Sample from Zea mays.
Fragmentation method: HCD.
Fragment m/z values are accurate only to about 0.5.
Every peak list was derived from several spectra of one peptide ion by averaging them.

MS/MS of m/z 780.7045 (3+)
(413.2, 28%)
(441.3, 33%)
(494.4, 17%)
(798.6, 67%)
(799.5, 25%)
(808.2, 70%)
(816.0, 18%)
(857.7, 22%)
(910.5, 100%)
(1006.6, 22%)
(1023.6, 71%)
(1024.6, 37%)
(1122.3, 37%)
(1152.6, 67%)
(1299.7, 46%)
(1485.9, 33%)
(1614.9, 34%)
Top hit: PVDEEGVEDAFELLHEINER
Certainty: probable, 90%
Other candidates: none
PTMs: none
Calculated mass: 2339.0917 Da
Matched intensity: 80%
Cleavages seen: 9 of 19
Order not shown by the fragments: V2-E4, E5-G6, D9-A10, L14-R20
Fragment assignments:
413.2	a4+
441.3	b4+
808.2	y13++
857.7	y14++
910.5	y7+
1023.6	y8+
1024.6	y8+ iso1
1122.3	y19++
1152.6	y9+
1299.7	y10+
1485.9	y12+
1614.9	y13+